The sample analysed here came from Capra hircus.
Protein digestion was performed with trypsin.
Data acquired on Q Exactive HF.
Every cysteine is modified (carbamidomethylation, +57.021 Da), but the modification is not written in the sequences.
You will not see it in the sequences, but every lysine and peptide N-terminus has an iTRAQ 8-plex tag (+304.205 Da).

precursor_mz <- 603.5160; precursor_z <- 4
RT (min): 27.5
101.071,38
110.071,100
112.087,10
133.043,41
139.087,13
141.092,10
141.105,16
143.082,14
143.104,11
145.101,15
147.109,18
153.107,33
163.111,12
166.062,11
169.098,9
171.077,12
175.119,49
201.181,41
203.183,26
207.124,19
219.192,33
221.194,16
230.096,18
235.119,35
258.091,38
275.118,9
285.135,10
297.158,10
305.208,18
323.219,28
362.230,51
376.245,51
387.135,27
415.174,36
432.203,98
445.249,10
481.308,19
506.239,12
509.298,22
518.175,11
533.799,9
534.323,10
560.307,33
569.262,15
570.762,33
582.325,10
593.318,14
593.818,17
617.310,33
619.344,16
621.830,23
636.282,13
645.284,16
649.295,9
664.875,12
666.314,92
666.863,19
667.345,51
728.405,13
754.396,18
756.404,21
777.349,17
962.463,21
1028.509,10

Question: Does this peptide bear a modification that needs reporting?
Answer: Yes, the following: oxidation on M8.

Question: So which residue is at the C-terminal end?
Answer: Arginine (R)

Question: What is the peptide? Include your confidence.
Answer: AWGHPCEM[Oxidation]CPAQPHPCR, 99%

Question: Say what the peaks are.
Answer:
y1	175.12
y3	432.20
y4	569.26
y4^2	285.14
y5	666.31
y8	962.46
b1	376.25
b3	619.34
b4	756.40
b8^2	645.28
y3-NH3	415.17
y5-NH3	649.30
y6-NH3	777.35
b8-H2O^2	636.28
int PAQ	297.16
int PCE	387.14
imm(Q)	101.07
imm(H)	110.07
imm(R-NH3)	112.09
imm(C(cam))	133.04